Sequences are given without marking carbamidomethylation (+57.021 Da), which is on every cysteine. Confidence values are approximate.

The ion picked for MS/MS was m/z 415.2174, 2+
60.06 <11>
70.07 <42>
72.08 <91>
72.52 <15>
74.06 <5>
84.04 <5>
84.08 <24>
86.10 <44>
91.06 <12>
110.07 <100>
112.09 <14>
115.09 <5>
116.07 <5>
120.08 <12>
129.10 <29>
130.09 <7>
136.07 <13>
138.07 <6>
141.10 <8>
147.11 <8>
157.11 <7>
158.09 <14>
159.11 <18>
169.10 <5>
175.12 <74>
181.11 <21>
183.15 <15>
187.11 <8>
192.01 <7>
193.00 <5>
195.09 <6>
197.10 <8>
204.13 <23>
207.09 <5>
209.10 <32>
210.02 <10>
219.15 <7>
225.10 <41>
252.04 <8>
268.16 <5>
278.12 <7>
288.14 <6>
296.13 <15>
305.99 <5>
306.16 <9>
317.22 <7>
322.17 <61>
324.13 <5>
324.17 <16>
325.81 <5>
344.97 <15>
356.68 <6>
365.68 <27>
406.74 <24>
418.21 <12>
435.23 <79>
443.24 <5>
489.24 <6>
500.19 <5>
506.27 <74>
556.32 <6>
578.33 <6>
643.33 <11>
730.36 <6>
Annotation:
m/z 175.12: y1 +R
m/z 435.23: y3 +PY
m/z 506.27: y4 +A
m/z 643.33: y5 +H
m/z 322.17: y5++
m/z 730.36: y6 +S
m/z 365.68: y6++
m/z 187.11: b2 +VS
m/z 324.17: b3 +H
m/z 157.11: y1-H2O
m/z 158.09: y1-NH3
m/z 418.21: y3-NH3
m/z 489.24: y4-NH3
m/z 356.68: y6-H2O++
m/z 169.10: b2-H2O
m/z 306.16: b3-H2O
m/z 159.11: a2
m/z 181.11: int. HA-CO
m/z 197.10: int. SH-CO
m/z 207.09: int. SH-H2O
m/z 209.10: int. HA
m/z 225.10: int. SH
m/z 278.12: int. SHA-H2O
m/z 296.13: int. SHA
m/z 70.07: immonium P
m/z 72.08: immonium V
m/z 110.07: immonium H
m/z 112.09: immonium R-NH3
m/z 136.07: immonium Y
Putative peptide: VSHAPYR
Confidence: very high
Calculated monoisotopic mass: 828.4242 Da; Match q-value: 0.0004

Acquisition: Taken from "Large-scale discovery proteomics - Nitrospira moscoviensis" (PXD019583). The sample was sourced from Nitrospira moscoviensis. Recorded for this sample: run type: fraction series; strain: M-1; genome: NZ_CP011801.1; material: cells; medium: NOB mineral salts medium with nitrite; setting: membrane bioreactor, steady state; extract: soluble protein fraction, high pH reversed-phase fractionated; fraction: high pH fraction 3. The proteins were cleaved with trypsin. Analysis was carried out on Q Exactive.